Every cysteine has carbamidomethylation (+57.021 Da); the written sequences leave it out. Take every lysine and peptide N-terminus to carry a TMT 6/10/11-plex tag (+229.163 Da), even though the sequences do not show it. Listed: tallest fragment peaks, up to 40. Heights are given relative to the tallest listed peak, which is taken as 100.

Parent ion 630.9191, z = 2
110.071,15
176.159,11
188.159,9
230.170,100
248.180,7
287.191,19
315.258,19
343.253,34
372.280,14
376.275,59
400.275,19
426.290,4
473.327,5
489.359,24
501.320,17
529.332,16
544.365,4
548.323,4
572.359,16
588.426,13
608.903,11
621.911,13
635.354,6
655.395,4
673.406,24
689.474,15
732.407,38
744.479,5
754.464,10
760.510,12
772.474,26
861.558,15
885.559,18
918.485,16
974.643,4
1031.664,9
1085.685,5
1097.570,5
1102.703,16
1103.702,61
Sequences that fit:
#1 GLTATVIK (99%)
PTMs: only the fixed ones; Formula: C52[13C]8H107N11[15N]2O15; Calculated mass: 1259.8219 Da; Mass error: +1.4 ppm; Matched intensity: 60%; Bond coverage: 7 of 7; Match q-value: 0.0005; Protein match: Citrate transport protein (NEMVEDRAFT_v1g237474, A7SSE4); Species: Nematostella vectensis; Residues whose order the peaks leave open: none
Assigned peaks:
| m/z | ion |
|---|---|
| 376.28 | y1 |
| 489.36 | y2 |
| 588.43 | y3 |
| 689.47 | y4 |
| 760.51 | y5 |
| 861.56 | y6 |
| 974.64 | y7 |
| 287.19 | b1 |
| 400.28 | b2 |
| 501.32 | b3 |
| 572.36 | b4 |
| 673.41 | b5 |
| 772.47 | b6 |
| 885.56 | b7 |
| 655.40 | b5-H2O |
| 754.46 | b6-H2O |
| 372.28 | a2 |
| 473.33 | a3 |
| 544.37 | a4 |
| 744.48 | a6 |
| 621.91 | prec-H2O 2+ |
| 230.17 | cleaved tag |

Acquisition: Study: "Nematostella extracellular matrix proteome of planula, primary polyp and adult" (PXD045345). The sample was prepared from Nematostella vectensis. Recorded for this sample: material: decellularized mesoglea (extracellular matrix). Proteolysis was carried out with trypsin. The instrument was Q Exactive.